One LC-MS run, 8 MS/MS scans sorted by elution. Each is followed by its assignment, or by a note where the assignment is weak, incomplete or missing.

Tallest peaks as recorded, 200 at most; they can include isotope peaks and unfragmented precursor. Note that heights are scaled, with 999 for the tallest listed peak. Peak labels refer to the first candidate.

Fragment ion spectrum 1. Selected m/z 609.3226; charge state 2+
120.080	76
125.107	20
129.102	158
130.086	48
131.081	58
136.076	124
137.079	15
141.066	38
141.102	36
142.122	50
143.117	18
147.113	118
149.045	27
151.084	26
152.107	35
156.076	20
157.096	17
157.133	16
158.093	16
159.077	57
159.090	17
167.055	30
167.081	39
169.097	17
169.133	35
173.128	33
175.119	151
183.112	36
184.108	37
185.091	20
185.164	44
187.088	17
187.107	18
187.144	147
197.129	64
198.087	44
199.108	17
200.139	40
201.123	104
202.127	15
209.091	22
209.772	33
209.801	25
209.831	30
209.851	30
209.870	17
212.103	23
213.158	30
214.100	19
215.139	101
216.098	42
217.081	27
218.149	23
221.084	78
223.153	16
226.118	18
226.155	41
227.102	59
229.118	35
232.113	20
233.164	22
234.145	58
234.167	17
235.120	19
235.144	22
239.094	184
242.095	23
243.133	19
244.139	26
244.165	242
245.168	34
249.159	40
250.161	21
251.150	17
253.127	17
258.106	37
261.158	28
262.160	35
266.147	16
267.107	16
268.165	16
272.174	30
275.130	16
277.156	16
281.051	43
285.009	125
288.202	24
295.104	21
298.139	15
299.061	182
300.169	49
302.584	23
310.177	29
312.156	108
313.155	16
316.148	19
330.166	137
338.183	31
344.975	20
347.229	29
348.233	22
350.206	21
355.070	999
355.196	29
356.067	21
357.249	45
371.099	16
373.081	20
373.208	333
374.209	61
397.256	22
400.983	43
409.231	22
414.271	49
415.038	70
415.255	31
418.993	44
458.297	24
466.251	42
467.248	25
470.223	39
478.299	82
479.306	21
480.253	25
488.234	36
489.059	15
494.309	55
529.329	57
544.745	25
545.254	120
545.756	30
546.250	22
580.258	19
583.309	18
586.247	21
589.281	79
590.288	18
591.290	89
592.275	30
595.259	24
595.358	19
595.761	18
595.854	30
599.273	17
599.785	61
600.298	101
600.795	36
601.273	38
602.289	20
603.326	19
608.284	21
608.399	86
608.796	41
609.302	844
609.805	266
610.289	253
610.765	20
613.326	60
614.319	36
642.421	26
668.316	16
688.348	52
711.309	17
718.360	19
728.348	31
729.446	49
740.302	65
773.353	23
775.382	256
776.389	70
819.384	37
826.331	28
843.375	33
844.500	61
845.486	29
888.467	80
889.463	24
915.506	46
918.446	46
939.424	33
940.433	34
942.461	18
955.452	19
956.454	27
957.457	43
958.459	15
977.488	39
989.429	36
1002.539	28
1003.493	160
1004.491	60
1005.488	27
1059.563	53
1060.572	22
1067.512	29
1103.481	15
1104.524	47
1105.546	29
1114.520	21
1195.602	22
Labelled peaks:
147.113 y1
244.165 y2
357.249 y3
458.297 y4
529.329 y5
642.421 y6
729.446 y7
915.506 y9
1002.539 y10
1059.563 y11
159.077 b2
216.098 b3
129.102 y1-H2O
130.086 y1-NH3
226.155 y2-H2O
141.066 b2-H2O
198.087 b3-H2O
843.375 b10-H2O
956.454 b11-H2O
131.081 a2
245.168 y2 isotope
1060.572 y11 isotope
Likeliest peptide: GTGSADSIATLPK
Posterior probability: 90%
Other possibilities: nothing close
Calculated monoisotopic mass: 1216.6299 Da; Precursor error: +0.6 ppm; Intensity explained: 12%; Bond coverage: 10 of 12; Protein's organism: Homo sapiens

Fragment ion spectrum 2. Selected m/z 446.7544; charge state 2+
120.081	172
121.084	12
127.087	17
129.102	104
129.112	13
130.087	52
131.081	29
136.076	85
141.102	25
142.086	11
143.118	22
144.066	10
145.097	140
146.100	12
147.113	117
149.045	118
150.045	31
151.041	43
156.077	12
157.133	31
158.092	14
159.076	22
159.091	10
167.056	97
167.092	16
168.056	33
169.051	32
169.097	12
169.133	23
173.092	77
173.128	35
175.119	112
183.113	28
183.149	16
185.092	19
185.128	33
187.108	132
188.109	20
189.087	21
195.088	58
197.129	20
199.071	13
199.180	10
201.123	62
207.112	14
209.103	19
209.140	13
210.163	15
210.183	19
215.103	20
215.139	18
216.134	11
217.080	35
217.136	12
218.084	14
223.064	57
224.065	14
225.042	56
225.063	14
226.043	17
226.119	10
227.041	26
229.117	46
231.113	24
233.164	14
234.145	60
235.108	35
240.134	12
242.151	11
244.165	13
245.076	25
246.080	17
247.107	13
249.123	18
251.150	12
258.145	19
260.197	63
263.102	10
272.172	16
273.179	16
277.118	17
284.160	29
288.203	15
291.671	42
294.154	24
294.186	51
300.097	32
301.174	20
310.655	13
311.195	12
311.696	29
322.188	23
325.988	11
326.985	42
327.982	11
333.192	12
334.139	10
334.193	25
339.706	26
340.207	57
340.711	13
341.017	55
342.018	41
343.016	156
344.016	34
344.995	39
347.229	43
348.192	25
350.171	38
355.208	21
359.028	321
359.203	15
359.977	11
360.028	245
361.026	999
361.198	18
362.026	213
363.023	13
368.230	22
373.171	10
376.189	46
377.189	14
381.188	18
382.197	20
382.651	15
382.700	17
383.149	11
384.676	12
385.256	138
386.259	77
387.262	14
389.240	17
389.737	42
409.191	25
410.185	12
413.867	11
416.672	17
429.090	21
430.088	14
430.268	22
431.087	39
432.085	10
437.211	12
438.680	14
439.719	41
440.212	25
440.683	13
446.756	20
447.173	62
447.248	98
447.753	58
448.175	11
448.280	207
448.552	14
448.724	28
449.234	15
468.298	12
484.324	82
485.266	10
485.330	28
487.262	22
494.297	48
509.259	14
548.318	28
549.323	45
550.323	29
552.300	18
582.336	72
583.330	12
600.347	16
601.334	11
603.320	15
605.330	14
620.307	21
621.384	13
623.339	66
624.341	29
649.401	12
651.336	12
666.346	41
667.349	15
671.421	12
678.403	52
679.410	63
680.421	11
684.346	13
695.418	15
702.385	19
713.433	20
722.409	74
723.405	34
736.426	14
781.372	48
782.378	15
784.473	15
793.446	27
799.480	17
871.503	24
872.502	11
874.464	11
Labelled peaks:
175.119 y1
288.203 y2
385.256 y3
484.324 y4
621.384 y5
311.195 y5++
678.403 y6
339.706 y6++
389.240 y7++
215.103 b2
158.092 y1-NH3
368.230 y3-NH3
294.154 b6-H2O++
187.108 a2
446.756 parent++
129.112 R immonium
188.109 a2 isotope
386.259 y3 isotope
387.262 y3 2nd isotope
485.330 y4 isotope
Likeliest peptide: DVGHVPIR
Posterior probability: 35%
Other possibilities: nothing close

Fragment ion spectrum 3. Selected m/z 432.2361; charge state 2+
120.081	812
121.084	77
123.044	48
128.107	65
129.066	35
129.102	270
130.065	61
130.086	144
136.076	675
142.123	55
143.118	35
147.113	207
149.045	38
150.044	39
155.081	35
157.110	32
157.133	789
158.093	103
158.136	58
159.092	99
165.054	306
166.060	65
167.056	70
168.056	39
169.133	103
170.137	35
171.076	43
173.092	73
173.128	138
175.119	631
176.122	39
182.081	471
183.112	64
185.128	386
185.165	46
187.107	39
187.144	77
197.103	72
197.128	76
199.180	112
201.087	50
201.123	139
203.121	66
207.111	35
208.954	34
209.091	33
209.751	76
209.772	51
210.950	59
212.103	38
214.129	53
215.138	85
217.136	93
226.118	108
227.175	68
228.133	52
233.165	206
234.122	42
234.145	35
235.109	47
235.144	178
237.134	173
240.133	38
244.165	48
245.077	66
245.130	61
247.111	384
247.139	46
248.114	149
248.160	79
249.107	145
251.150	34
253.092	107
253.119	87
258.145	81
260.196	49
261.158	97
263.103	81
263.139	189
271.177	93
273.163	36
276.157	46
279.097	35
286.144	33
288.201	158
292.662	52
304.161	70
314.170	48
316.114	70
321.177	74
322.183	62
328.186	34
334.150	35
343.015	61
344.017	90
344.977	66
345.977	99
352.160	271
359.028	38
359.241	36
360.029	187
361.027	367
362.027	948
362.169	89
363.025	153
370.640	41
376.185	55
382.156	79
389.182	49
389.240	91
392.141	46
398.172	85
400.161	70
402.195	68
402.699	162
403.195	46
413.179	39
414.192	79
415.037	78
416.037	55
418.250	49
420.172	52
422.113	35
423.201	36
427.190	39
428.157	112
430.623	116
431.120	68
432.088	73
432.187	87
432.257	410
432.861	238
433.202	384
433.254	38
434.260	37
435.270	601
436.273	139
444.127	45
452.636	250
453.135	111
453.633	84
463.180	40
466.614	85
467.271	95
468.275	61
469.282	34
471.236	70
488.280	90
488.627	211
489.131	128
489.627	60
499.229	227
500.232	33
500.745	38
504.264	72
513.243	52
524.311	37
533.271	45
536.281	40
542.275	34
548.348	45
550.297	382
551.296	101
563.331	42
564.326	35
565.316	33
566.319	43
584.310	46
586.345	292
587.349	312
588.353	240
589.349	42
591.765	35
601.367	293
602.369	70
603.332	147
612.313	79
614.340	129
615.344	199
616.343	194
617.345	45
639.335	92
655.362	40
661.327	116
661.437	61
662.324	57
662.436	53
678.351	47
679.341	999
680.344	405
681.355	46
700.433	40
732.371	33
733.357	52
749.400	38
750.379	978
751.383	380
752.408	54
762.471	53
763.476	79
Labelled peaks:
175.119 y1
288.201 y2
435.270 y3
550.297 y4
679.341 y5
750.379 y6
185.128 b2
314.170 b3
158.093 y1-NH3
271.177 y2-NH3
533.271 y4-NH3
661.327 y5-H2O
732.371 y6-H2O
733.357 y6-NH3
157.133 a2
316.114 int(AED)
376.185 int(DFL)
463.180 int(AEDF)
120.081 F immonium
121.084 F immonium isotope
158.136 a2 isotope
176.122 y1 isotope
436.273 y3 isotope
551.296 y4 isotope
662.324 y5-H2O isotope
680.344 y5 isotope
751.383 y6 isotope
Likeliest peptide: LAEDFLR
Posterior probability: 99%
Other possibilities: nothing close
Calculated monoisotopic mass: 862.4549 Da; Precursor error: +3.2 ppm; Intensity explained: 30%; Bond coverage: 6 of 6; Protein's organism: Homo sapiens; Cleavage: one end was not made by the enzyme

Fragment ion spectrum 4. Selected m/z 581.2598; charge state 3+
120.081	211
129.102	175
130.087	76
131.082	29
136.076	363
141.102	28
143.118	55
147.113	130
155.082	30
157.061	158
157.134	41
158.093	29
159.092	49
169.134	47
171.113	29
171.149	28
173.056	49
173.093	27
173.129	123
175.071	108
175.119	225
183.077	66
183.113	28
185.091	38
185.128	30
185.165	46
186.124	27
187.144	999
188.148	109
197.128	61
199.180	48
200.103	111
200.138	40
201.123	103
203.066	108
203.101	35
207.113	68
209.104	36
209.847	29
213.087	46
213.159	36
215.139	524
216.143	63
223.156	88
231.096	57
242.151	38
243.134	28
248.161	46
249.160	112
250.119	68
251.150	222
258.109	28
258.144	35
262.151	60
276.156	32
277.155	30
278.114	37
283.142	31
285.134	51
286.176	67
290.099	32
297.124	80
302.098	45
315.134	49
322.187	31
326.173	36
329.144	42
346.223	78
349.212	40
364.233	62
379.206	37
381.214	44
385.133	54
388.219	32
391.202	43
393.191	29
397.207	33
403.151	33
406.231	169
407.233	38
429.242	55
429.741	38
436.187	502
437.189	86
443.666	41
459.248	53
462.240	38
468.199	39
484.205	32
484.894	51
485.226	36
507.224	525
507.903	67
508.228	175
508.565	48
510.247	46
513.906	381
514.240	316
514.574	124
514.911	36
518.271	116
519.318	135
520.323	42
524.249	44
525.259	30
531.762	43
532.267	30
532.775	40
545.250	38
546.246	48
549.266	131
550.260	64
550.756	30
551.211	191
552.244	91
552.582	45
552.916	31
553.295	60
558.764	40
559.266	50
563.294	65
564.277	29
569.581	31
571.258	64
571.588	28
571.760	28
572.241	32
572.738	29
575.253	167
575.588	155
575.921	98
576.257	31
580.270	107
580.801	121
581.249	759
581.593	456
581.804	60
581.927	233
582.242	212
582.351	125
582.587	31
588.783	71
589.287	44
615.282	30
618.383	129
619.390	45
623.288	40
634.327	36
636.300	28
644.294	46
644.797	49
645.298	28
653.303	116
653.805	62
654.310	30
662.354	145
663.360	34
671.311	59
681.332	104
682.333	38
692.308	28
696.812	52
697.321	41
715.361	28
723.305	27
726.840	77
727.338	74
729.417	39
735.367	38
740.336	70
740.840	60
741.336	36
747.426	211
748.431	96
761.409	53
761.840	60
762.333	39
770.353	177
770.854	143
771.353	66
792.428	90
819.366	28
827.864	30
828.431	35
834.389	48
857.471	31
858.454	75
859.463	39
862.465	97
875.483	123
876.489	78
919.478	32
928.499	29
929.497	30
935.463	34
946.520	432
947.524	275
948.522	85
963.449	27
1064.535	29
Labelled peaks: no ion series assigned
Likeliest peptide: none found

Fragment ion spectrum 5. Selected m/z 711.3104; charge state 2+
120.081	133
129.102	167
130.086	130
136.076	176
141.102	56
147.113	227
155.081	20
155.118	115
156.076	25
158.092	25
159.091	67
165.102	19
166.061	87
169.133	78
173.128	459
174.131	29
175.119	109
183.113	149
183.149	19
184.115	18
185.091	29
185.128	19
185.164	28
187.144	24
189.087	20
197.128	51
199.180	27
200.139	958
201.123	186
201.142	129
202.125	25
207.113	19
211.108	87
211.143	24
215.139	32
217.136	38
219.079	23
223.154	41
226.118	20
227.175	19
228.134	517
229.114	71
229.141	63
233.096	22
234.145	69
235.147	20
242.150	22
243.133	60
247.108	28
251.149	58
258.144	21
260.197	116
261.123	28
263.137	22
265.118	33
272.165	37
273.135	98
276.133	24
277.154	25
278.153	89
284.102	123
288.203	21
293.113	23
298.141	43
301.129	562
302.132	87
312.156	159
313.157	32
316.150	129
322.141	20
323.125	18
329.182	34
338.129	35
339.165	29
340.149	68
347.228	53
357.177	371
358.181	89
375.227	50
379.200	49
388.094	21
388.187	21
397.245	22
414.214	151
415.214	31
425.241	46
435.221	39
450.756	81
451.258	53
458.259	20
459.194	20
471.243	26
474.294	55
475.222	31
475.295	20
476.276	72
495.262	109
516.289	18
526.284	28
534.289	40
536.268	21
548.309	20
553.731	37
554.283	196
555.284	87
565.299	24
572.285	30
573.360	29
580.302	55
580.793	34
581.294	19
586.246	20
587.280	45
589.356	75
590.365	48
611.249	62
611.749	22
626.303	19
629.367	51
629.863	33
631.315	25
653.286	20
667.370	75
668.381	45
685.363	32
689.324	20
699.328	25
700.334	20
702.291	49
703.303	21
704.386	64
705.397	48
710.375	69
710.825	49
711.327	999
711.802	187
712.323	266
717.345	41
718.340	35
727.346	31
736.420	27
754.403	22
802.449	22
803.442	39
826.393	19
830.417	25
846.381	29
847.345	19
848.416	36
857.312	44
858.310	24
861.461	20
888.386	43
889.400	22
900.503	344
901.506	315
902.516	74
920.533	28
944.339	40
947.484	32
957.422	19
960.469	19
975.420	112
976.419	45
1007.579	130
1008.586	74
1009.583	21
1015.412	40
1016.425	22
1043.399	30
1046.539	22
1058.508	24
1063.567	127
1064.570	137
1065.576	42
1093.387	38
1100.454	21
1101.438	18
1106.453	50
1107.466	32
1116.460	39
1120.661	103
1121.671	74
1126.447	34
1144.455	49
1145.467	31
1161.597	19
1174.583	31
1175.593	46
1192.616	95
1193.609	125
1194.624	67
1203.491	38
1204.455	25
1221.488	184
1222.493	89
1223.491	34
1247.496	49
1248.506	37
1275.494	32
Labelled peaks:
147.113 y1
278.153 y2
379.200 y3
565.299 y5
888.386 y7
975.420 y8
1106.453 y9
553.731 y9++
1221.488 y10
611.249 y10++
201.123 b2
316.150 b3
857.312 b7
944.339 b8
1043.399 b9
1144.455 b10
1275.494 b11
129.102 y1-H2O
130.086 y1-NH3
261.123 y2-NH3
1203.491 y10-H2O
1204.455 y10-NH3
183.113 b2-H2O
298.141 b3-H2O
1126.447 b10-H2O
173.128 a2
1015.412 a9
1116.460 a10
1247.496 a11
702.291 parent-H2O++
159.091 W immonium
174.131 a2 isotope
184.115 b2-H2O isotope
202.125 b2 isotope
611.749 y10++ isotope
858.310 b7 isotope
976.419 y8 isotope
1107.466 y9 isotope
1145.467 b10 isotope
1222.493 y10 isotope
1223.491 y10 2nd isotope
1248.506 a11 isotope
Likeliest peptide: SIDMSWDSVTMK with a sodium ion in place of a proton (+21.982 Da); the site is not settled
Posterior probability: 90%
Other possibilities: nothing close
Protein's organism: Homo sapiens

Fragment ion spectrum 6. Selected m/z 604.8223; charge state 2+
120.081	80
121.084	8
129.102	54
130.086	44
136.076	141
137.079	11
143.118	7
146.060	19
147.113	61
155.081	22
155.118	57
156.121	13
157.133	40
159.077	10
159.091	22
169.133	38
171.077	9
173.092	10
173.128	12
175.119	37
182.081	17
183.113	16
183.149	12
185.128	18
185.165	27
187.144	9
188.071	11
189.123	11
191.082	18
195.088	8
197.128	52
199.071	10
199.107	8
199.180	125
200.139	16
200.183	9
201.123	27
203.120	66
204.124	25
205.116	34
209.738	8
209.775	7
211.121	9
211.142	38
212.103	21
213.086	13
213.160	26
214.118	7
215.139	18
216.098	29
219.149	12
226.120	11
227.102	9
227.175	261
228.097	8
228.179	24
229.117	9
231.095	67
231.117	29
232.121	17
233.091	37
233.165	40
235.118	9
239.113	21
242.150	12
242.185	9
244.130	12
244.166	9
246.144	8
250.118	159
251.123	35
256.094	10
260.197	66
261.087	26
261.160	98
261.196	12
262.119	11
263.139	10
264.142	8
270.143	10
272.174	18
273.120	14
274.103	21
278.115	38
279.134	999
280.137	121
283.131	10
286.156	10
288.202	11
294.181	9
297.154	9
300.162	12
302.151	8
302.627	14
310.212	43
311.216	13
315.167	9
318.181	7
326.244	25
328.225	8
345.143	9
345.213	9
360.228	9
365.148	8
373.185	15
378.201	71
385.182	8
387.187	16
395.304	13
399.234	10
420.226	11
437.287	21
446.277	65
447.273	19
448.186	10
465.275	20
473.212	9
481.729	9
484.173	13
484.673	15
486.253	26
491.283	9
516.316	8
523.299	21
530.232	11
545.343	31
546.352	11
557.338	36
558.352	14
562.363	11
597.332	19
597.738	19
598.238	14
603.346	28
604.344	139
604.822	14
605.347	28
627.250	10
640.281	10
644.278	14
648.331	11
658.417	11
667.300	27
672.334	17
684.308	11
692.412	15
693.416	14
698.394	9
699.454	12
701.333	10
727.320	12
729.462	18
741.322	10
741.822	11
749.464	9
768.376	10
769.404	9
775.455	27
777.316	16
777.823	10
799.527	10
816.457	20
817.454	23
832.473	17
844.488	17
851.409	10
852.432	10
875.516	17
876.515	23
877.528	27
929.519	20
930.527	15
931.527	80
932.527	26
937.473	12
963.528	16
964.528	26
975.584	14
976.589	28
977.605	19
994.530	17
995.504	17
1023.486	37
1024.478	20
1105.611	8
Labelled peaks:
147.113 y1
260.197 y2
446.277 y3
545.343 y4
658.417 y5
729.462 y6
844.488 y7
931.527 y8
278.115 b2
365.148 b3
129.102 y1-H2O
130.086 y1-NH3
242.185 y2-H2O
261.087 b2-NH3
250.118 a2
604.822 parent++
136.076 Y immonium
159.091 W immonium
137.079 Y immonium isotope
251.123 a2 isotope
932.527 y8 isotope
Likeliest peptide: NYSDAIVWLK
Posterior probability: 98%
Other possibilities: nothing close
Calculated monoisotopic mass: 1207.6237 Da; Precursor error: +5.2 ppm; Intensity explained: 17%; Bond coverage: 8 of 9; Protein's organism: Homo sapiens; Cleavage: one end was not made by the enzyme

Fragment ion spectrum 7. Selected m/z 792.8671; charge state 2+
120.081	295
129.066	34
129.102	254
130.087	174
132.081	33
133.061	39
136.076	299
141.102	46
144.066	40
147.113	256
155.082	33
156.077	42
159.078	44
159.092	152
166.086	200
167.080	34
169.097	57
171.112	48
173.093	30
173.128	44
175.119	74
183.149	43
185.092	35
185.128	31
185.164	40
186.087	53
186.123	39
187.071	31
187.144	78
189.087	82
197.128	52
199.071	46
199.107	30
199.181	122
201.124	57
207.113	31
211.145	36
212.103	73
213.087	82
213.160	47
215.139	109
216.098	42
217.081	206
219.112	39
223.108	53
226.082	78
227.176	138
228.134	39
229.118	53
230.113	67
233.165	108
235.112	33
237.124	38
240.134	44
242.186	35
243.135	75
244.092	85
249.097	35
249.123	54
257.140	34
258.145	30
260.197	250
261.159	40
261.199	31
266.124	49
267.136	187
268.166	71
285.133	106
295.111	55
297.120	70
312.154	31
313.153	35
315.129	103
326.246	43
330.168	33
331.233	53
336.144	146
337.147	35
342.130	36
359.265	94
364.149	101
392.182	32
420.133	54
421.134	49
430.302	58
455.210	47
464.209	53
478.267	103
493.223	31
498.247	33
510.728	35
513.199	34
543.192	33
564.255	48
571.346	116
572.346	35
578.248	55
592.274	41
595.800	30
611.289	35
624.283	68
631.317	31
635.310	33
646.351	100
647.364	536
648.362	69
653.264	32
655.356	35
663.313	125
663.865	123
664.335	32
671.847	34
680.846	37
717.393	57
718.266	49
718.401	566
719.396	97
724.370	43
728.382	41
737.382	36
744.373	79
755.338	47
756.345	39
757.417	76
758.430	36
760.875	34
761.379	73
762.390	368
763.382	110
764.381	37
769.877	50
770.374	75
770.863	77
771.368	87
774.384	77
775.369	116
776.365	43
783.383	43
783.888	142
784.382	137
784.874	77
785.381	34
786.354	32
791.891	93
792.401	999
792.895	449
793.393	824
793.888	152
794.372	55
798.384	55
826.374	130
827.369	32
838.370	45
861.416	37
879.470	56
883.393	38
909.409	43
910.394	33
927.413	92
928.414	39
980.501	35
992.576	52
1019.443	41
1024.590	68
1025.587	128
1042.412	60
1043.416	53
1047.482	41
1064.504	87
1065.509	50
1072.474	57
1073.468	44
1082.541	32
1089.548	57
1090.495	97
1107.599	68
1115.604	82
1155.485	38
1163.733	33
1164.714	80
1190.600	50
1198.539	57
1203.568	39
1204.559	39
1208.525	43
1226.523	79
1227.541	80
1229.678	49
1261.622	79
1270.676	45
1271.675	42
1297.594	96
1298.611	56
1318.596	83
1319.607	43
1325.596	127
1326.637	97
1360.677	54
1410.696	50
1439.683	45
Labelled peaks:
166.086 y1
267.136 y2
169.097 b2
663.313 b6
826.374 b7
927.413 b8
464.209 b8++
1090.495 b9
1203.568 b10
1318.596 b11
249.123 y2-H2O
364.149 y3-H2O
909.409 b8-H2O
455.210 b8-H2O++
1072.474 b9-H2O
141.102 a2
798.384 a7
120.081 F immonium
136.076 Y immonium
827.369 b7 isotope
928.414 b8 isotope
1319.607 b11 isotope
Likeliest peptide: APDELHYTYLDTF
Posterior probability: 99%
Other possibilities: nothing close
Calculated monoisotopic mass: 1583.7144 Da; Precursor error: +3.3 ppm; Intensity explained: 13%; Bond coverage: 8 of 12; Protein's organism: Homo sapiens; Cleavage: one end was not made by the enzyme

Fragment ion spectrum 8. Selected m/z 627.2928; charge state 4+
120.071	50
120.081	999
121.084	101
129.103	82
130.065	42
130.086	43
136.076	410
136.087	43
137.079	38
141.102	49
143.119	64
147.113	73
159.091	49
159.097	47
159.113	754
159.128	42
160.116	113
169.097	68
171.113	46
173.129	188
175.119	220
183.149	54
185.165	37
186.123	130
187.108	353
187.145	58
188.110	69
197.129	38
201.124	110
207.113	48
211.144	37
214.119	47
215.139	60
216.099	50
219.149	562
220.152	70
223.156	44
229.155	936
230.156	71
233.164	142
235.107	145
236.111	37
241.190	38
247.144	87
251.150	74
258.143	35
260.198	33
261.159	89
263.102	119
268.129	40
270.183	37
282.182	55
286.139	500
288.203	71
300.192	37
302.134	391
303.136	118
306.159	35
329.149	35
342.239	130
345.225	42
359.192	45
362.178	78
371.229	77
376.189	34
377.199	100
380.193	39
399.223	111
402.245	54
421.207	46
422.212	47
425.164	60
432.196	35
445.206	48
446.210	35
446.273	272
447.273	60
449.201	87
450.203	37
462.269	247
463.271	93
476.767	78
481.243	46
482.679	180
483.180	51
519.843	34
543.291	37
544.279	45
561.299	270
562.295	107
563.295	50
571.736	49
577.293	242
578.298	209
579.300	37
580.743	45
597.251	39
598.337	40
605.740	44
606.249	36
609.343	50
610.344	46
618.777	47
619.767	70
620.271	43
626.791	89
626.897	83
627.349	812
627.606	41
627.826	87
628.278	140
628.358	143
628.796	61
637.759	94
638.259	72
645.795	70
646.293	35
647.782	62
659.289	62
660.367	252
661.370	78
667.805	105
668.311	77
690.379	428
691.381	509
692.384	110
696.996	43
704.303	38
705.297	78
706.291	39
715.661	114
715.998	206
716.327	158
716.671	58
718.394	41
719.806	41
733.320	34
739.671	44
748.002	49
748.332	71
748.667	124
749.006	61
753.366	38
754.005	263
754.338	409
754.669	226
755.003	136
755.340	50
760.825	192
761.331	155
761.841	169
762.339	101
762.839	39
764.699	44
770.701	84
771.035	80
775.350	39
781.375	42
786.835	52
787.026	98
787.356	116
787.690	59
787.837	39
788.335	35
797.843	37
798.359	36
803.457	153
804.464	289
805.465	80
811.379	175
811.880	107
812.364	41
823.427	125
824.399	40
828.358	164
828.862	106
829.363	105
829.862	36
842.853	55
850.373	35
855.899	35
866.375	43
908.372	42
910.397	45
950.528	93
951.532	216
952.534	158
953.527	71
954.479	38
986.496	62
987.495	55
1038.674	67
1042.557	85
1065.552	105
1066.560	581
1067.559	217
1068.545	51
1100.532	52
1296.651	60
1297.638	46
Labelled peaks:
175.119 y1
345.225 y3
446.273 y4
561.299 y5
660.367 y6
823.427 y7
986.496 y8
1100.532 y9
1296.651 y11
715.661 y19+++
754.005 y20+++
787.026 y21+++
247.144 b2
605.740 b11++
760.825 b14++
543.291 y5-H2O
544.279 y5-NH3
219.149 a2
286.139 int(DGL)
120.081 F immonium
136.076 Y immonium
121.084 F immonium isotope
137.079 Y immonium isotope
220.152 a2 isotope
447.273 y4 isotope
661.370 y6 isotope
715.998 y19+++ isotope
716.327 y19+++ 2nd isotope
754.338 y20+++ isotope
754.669 y20+++ 2nd isotope
755.003 y20+++ 3rd isotope
761.331 b14++ isotope
787.356 y21+++ isotope
787.690 y21+++ 2nd isotope
987.495 y8 isotope
Likeliest peptide: FVDGLMIHSGDPVNYYVDTAVR, carrying a calcium ion in place of two protons (+37.947 Da) at an undetermined site
Posterior probability: 90%
Other possibilities: nothing close
Protein's organism: Homo sapiens

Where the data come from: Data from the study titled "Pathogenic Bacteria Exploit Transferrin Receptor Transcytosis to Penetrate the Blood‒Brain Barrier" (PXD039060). Sample origin: Homo sapiens. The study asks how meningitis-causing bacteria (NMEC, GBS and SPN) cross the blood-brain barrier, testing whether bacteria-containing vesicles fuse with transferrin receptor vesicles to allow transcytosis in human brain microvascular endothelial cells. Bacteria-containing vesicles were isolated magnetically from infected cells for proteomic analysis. Experimental condition: strain: HBMEC (human brain microvascular endothelial cells). Enzyme used for proteolysis: trypsin. The mass spectrometer used was Q Exactive HF, with HCD as the fragmentation method.